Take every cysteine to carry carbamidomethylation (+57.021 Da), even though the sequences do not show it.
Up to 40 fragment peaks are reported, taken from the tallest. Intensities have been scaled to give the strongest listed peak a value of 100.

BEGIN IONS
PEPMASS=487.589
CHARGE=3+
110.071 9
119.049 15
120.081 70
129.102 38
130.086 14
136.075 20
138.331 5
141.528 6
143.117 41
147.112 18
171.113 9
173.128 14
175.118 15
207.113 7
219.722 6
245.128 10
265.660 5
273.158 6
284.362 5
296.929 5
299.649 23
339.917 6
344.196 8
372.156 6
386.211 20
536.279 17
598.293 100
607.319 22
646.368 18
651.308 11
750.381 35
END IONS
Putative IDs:
1. KDYPFVIPDNPR, 0.90
PTMs: none
Elemental formula: C68H101N17O19
Theoretical neutral mass: 1459.7460 Da
Bonds covered: 5 of 11
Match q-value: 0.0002
Protein: Beta-mannosidase (SAMN05444388_12126, A0A1M5VZP1)
Residues: 152-163
Organism: Flavobacterium johnsoniae
Neutral mass: 1459.745 Da
Fragment matches:
y(5) 598.29
imm. F 120.08
b(6) 750.38
y(5)++ 299.65
y(3) 386.21
imm. Y 136.08
y(1) 175.12
b(5) 651.31
int PF 245.13
int PFV 344.20

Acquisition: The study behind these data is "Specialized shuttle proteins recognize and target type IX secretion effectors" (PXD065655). The specimen is from Flavobacterium johnsoniae. The sample: strain: CJ1827 (streptomycin-resistant derivative of ATCC 17061); material: cell lysate; medium: Casitone Yeast Extract (CYE); extract: anti-GFP co-immunoprecipitation after DSSO cross-linking. The enzyme used for digestion was trypsin. Analysis was carried out on Q Exactive Plus. Note that fragments of known charge are reported as if singly charged.